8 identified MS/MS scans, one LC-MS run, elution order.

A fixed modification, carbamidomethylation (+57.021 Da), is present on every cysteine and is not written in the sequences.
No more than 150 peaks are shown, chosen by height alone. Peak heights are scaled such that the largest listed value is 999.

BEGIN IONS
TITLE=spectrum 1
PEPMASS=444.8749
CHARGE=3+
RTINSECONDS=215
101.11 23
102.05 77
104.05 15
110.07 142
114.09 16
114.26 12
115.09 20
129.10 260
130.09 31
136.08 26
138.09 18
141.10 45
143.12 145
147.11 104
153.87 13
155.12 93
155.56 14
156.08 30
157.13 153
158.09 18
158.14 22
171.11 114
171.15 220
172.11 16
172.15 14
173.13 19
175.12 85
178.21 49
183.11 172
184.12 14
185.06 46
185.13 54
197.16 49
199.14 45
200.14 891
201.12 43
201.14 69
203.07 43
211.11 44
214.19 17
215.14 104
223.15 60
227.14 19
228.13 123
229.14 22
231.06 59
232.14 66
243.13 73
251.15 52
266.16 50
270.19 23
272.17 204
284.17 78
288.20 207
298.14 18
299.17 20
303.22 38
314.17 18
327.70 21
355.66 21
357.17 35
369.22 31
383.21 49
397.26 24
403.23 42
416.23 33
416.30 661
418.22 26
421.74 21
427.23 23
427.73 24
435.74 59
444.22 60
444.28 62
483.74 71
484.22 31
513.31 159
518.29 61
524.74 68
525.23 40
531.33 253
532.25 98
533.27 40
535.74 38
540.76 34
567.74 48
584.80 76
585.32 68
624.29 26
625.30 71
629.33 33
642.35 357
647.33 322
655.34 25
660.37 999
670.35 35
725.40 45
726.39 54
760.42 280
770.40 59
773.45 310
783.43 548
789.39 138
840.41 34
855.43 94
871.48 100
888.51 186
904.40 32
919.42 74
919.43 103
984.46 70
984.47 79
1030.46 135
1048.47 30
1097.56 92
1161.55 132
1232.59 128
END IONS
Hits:
1. VVDDDGM[Oxidation]TSLHK	good, 90%
Formula: C54H89N15O22S; Calculated mass: 1331.6027 Da; Backbone bonds with an ion: 6 of 11; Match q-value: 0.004; Stretches of unproven order: G6-S9
Labelled peaks:
101.11: K immonium
104.05: M immonium
110.07: H immonium
129.10: y(1)-H2O
130.09: y(1)-NH3
147.11: y(1)
171.15: a(2)
172.15: a(2) M+1
199.14: b(2)
266.16: y(2)-H2O
284.17: y(2)
314.17: b(3)
397.26: y(3)
535.74: y(10)-CH4SO²⁺
567.74: y(10)²⁺
725.40: y(7)-CH4SO
789.39: y(7)

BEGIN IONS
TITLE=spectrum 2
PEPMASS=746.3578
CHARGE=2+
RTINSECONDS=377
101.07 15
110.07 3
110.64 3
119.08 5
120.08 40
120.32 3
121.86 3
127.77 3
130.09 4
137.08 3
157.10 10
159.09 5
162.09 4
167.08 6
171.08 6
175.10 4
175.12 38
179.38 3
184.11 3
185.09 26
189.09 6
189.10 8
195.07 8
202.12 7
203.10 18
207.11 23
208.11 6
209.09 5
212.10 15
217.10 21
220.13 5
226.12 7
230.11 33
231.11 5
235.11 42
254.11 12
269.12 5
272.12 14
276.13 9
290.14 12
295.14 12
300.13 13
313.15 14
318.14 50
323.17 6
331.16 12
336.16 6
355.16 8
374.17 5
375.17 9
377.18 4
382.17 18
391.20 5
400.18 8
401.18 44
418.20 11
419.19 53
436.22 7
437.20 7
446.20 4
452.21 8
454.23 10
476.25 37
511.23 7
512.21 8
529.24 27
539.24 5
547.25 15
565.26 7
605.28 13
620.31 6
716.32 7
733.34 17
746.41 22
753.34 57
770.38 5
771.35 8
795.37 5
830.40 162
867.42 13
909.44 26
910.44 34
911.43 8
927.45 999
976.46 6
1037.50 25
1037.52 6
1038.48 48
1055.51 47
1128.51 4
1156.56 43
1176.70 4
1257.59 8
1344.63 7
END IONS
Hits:
1. FSTTQPPQESVDR	firm, 99%
Formula: C63H98N18O24; Calculated mass: 1490.7001 Da; Backbone bonds with an ion: 11 of 12; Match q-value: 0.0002; Stretches of unproven order: S10-V11
Labelled peaks:
101.07: Q immonium
120.08: F immonium
171.08: int. ST-H2O
175.12: y(1)
185.09: int. TT-H2O
189.09: int. ST
202.12: int. TQ-CO
203.10: int. TT
207.11: a(2)
212.10: int. TQ-H2O
217.10: b(2)-H2O
226.12: int. QP
230.11: int. TQ
235.11: b(2)
290.14: y(2)
313.15: int. TTQ-H2O
318.14: b(3)-H2O
323.17: int. QPP
331.16: int. TTQ
336.16: b(3)
355.16: int. PQE
419.19: b(4)-H2O
437.20: b(4)
452.21: int. PPQE
476.25: y(4)
539.24: int. PPQES
547.25: b(5)-H2O
565.26: b(5)
605.28: y(5)
716.32: y(6)-NH3
733.34: y(6)
830.40: y(7)
909.44: y(8)-H2O
927.45: y(8)
1037.50: y(9)-H2O
1038.48: y(9)-NH3
1055.51: y(9)
1156.56: y(10)
1257.59: y(11)
1344.63: y(12)

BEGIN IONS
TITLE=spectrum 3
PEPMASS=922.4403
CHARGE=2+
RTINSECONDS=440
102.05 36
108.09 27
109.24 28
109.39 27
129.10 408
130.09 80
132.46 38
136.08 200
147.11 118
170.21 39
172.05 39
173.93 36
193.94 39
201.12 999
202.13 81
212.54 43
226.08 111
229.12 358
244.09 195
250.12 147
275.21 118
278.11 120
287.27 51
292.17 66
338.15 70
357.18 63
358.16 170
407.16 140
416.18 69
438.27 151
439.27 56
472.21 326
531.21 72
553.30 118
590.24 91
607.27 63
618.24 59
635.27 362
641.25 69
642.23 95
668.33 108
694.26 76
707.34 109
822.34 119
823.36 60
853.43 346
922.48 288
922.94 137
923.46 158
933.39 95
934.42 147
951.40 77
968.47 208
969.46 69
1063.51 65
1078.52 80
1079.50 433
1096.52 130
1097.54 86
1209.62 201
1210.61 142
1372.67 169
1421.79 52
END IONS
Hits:
1. DIENYIQDGKDDYKK	firm, 99%
Formula: C80H122N20O30; Calculated mass: 1842.8636 Da; Backbone bonds with an ion: 12 of 14; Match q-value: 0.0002; Stretches of unproven order: D1-I2, G9-K10
Labelled peaks:
102.05: E immonium
129.10: y(1)-H2O
130.09: y(1)-NH3
136.08: Y immonium
147.11: y(1)
201.12: a(2)
202.13: a(2) M+1
226.08: int. EN-H2O
229.12: b(2)
244.09: int. EN
250.12: int. NY-CO
275.21: y(2)
278.11: int. NY
292.17: int. YK
357.18: int. IEN
358.16: b(3)
407.16: int. ENY
416.18: int. DGKD
438.27: y(3)
472.21: b(4)
553.30: y(4)
618.24: b(5)-NH3
635.27: b(5)
668.33: y(5)
853.43: y(7)
968.47: y(8)
1078.52: y(9)-H2O
1079.50: y(9)-NH3
1096.52: y(9)
1209.62: y(10)
1372.67: y(11)

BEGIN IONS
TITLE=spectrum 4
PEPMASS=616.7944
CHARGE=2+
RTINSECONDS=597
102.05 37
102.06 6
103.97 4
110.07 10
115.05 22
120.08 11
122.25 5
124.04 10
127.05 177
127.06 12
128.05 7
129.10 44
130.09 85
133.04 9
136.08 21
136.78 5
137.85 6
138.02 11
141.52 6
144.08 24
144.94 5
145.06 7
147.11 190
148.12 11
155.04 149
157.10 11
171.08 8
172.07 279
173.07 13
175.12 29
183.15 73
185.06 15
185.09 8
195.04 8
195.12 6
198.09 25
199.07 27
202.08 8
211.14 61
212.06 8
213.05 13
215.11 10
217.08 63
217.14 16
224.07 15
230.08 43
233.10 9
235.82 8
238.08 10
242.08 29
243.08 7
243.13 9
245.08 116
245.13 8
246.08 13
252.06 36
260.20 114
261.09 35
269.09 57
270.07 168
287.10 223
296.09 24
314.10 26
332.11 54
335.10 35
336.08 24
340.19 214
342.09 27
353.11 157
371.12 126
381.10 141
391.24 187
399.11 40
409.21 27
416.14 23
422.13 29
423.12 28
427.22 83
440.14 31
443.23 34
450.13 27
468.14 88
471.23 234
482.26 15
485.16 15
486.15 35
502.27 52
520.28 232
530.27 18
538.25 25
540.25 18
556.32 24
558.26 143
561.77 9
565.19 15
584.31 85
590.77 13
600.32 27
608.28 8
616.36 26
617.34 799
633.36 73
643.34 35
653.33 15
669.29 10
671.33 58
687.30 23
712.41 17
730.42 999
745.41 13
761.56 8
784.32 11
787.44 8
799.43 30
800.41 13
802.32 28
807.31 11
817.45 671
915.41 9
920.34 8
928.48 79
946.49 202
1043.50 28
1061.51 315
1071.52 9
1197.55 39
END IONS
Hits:
1. GNDESPIEMIK	firm, 99%
Formula: C51H85N13O20S; Calculated mass: 1231.5755 Da; Backbone bonds with an ion: 9 of 10; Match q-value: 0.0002; Stretches of unproven order: G1-N2
Labelled peaks:
102.05: E immonium
129.10: y(1)-H2O
130.09: y(1)-NH3
144.08: a(2)
147.11: y(1)
148.12: y(1) M+1
155.04: b(2)-NH3
157.10: int. SP-CO
172.07: b(2)
173.07: b(2) M+1
183.15: int. PI-CO
185.09: int. SP
199.07: int. ES-H2O
202.08: int. ND-CO
211.14: int. PI
217.08: int. ES
217.14: int. MI-CO
230.08: int. ND
233.10: int. EM-CO
243.08: int. EM-H2O
243.13: int. IE
245.08: int. DE
245.13: int. MI
246.08: int. DE M+1
260.20: y(2)
261.09: int. EM
269.09: b(3)-H2O
270.07: b(3)-NH3
287.10: b(3)
314.10: int. DES-H2O
332.11: int. DES
340.19: int. PIE
391.24: y(3)
399.11: b(4)-NH3
416.14: b(4)
427.22: int. ESPI
471.23: int. PIEM
485.16: b(5)-H2O
486.15: b(5)-NH3
502.27: y(4)-H2O
520.28: y(4)
584.31: int. PIEMI
608.28: precursor-NH3²⁺
633.36: y(5)
712.41: y(6)-H2O
730.42: y(6)
799.43: y(7)-H2O
817.45: y(7)
928.48: y(8)-H2O
946.49: y(8)
1043.50: y(9)-H2O
1061.51: y(9)

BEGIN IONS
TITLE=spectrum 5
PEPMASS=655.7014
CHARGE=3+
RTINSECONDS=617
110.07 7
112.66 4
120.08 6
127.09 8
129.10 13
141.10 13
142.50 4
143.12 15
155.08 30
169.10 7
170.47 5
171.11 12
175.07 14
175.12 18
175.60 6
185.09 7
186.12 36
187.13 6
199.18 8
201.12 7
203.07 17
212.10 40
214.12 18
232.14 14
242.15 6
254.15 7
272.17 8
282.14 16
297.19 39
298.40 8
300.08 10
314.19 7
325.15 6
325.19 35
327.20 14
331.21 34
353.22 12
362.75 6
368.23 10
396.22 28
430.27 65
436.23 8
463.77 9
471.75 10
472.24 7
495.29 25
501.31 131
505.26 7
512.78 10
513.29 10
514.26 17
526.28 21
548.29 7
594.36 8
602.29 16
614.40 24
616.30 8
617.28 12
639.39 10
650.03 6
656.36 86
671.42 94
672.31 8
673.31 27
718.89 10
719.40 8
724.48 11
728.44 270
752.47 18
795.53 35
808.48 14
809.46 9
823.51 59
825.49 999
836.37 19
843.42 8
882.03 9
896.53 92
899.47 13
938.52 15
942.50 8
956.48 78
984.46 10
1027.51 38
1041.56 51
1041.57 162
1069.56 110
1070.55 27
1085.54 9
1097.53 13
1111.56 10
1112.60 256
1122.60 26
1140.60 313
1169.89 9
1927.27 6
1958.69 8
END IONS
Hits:
1. DSDKRPSLGLAPGGLAVVGR	firm, 99%
Formula: C84H145N27O27; Calculated mass: 1964.0803 Da; Backbone bonds with an ion: 13 of 19; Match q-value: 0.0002; Stretches of unproven order: D1-S2, D3-R5, P6-G9
Labelled peaks:
127.09: int. PG-CO
141.10: int. AP-CO
143.12: int. LG-CO
155.08: int. PG
169.10: int. AP
171.11: int. LG
175.07: a(2)
175.12: y(1)
185.09: int. PS
201.12: int. SL
203.07: b(2)
212.10: int. PGG
232.14: y(2)
242.15: int. GLA
300.08: b(3)-H2O
314.19: y(3)-NH3
325.19: int. PGGL
327.20: int. AVVG
331.21: y(3)
396.22: int. PGGLA
430.27: y(4)
495.29: int. PGGLAV
501.31: y(5)
526.28: b(10)-H2O²⁺
602.29: b(5)
614.40: y(6)
650.03: precursor-NH3³⁺
671.42: y(7)
728.44: y(8)
825.49: y(9)
896.53: y(10)
956.48: b(9)
1041.57: a(10)
1069.56: b(10)
1112.60: a(11)
1140.60: b(11)

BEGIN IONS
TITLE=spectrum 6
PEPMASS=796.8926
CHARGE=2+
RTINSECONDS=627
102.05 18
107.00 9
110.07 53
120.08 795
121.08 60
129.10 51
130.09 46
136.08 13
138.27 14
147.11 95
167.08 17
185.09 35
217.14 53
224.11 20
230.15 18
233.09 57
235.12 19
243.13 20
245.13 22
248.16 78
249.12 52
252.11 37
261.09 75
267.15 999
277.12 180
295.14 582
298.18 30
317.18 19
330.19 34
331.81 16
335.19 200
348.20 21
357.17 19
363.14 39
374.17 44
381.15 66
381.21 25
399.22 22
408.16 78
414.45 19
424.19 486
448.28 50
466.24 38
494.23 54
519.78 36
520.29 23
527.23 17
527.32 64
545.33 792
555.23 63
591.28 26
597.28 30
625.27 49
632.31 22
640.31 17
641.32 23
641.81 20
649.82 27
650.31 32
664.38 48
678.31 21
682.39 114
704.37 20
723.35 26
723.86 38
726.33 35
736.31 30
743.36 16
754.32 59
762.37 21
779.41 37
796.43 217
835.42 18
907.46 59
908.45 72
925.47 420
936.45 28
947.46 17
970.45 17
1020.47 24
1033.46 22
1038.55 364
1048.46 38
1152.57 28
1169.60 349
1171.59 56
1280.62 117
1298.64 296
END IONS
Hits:
1. FFEMIENHPLSTK	firm, 99%
Formula: C73H109N17O21S; Calculated mass: 1591.7705 Da; Backbone bonds with an ion: 11 of 12; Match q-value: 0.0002; Stretches of unproven order: E6-N7
Labelled peaks:
102.05: E immonium
110.07: H immonium
120.08: F immonium
121.08: F immonium M+1
129.10: y(1)-H2O
130.09: y(1)-NH3
147.11: y(1)
217.14: int. MI-CO
224.11: int. NH-CO
230.15: y(2)-H2O
233.09: int. EM-CO
235.12: int. HP
243.13: int. IE
245.13: int. MI
248.16: y(2)
249.12: int. FE-CO
252.11: int. NH
261.09: int. EM
267.15: a(2)
277.12: int. FE
295.14: b(2)
298.18: int. PLS
317.18: y(3)-H2O
335.19: y(3)
348.20: int. HPL
357.17: int. IEN
363.14: int. ENH-H2O
374.17: int. EMI
381.15: int. ENH
399.22: int. PLST
408.16: int. FEM
424.19: b(3)
448.28: y(4)
494.23: int. IENH
519.78: y(9)²⁺
527.23: a(4)
527.32: y(5)-H2O
545.33: y(5)
555.23: b(4)
649.82: y(11)²⁺
664.38: y(6)-H2O
682.39: y(6)
723.35: y(12)²⁺
723.86: y(12)²⁺ M+1
779.41: y(7)-NH3
907.46: y(8)-H2O
908.45: y(8)-NH3
925.47: y(8)
1038.55: y(9)
1048.46: b(8)
1152.57: y(10)-NH3
1169.60: y(10)
1280.62: y(11)-H2O
1298.64: y(11)

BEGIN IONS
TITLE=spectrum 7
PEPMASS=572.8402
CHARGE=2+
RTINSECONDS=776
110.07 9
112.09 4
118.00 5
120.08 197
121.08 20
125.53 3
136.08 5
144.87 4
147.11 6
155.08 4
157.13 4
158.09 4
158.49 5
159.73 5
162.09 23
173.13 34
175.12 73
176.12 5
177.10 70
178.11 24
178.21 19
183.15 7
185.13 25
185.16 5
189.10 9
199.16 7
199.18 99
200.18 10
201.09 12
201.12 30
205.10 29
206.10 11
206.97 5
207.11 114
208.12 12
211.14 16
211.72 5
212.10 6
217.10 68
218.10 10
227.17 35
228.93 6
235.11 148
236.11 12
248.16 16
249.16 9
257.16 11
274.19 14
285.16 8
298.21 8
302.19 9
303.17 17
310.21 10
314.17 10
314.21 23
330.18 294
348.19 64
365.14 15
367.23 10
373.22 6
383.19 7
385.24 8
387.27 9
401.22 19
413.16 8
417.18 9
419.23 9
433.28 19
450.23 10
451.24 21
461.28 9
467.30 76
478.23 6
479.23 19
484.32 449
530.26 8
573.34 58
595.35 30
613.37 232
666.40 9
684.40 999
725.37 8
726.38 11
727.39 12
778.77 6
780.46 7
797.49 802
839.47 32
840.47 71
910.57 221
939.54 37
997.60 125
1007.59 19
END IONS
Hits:
1. FSIIAEPLVR	firm, 99%
Formula: C54H89N13O14; Calculated mass: 1143.6652 Da; Backbone bonds with an ion: 9 of 9; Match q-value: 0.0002; Stretches of unproven order: none
Labelled peaks:
112.09: R-NH3 immonium
120.08: F immonium
121.08: F immonium M+1
157.13: int. IA-CO
158.09: y(1)-NH3
173.13: int. SI-CO
175.12: y(1)
176.12: y(1) M+1
183.15: int. PL-CO
185.13: int. IA
199.18: int. II-CO
200.18: int. II-CO M+1
201.09: int. AE
201.12: int. SI
207.11: a(2)
208.12: a(2) M+1
211.14: int. PL
217.10: b(2)-H2O
218.10: b(2)-H2O M+1
227.17: int. II
235.11: b(2)
236.11: b(2) M+1
257.16: y(2)-NH3
274.19: y(2)
298.21: int. IIA
310.21: int. PLV
314.17: int. IAE
314.21: int. SII
330.18: b(3)-H2O
348.19: b(3)
385.24: int. SIIA
387.27: y(3)
433.28: a(4)
461.28: b(4)
467.30: y(4)-NH3
484.32: y(4)
595.35: y(5)-H2O
613.37: y(5)
666.40: y(6)-H2O
684.40: y(6)
780.46: y(7)-NH3
797.49: y(7)
910.57: y(8)
997.60: y(9)

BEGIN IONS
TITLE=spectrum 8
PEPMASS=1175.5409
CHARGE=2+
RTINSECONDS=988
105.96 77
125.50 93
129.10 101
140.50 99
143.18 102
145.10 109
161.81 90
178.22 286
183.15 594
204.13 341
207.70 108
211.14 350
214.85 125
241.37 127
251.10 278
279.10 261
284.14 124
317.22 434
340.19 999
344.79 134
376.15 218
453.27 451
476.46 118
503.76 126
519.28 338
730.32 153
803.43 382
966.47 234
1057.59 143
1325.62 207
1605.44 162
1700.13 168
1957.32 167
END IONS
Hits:
1. DYPLELFM[Oxidation]AQCYGNISDLGK	good, 90%
Formula: C104H156N24O34S2; Calculated mass: 2349.0657 Da; Backbone bonds with an ion: 8 of 19; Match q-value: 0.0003; Stretches of unproven order: D1-Y2, L4-M8, A9-C11, G13-I15, S16-D17, G19-K20
Labelled peaks:
129.10: y(1)-H2O
204.13: y(2)
251.10: a(2)
279.10: b(2)
317.22: y(3)
340.19: int. PLE
376.15: b(3)
453.27: int. PLEL
519.28: y(5)
803.43: y(8)
966.47: y(9)
1325.62: y(12)

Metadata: Protein digestion was performed with trypsin. Note that the instrument was Orbitrap Fusion Lumos.